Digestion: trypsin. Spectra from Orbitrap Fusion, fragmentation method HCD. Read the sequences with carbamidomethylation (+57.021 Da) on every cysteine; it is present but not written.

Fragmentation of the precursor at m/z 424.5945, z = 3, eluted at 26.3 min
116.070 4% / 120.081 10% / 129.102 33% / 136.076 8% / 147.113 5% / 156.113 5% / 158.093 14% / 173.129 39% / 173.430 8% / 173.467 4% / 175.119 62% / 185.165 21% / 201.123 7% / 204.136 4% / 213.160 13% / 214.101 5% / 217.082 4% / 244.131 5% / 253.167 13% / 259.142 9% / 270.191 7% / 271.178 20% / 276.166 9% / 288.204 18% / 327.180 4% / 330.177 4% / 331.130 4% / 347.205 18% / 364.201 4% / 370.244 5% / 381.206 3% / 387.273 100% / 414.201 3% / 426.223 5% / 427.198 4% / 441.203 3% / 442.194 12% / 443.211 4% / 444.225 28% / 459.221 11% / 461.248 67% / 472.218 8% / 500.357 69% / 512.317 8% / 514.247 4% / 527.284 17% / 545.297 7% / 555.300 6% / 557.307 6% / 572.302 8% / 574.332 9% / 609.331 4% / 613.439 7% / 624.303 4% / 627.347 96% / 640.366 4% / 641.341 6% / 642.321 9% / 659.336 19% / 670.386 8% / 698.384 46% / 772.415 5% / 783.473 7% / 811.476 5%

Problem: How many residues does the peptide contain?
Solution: 11 residues in total.

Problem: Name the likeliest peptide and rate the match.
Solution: SIKDTNIIVIR, secure

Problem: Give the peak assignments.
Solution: y1-NH3 158.09 | a2 173.13 | y1 175.12 | int. IV-CO 185.17 | b2 201.12 | int. IV 213.16 | int. DT 217.08 | int. KD 244.13 | y2-H2O 270.19 | y2-NH3 271.18 | y2 288.20 | b6²⁺ 330.18 | y3-NH3 370.24 | y3 387.27 | int. KDTN 459.22 | y4 500.36 | b5-H2O 527.28 | b5 545.30 | y5 613.44 | b6-NH3 642.32 | b6 659.34 | b7 772.42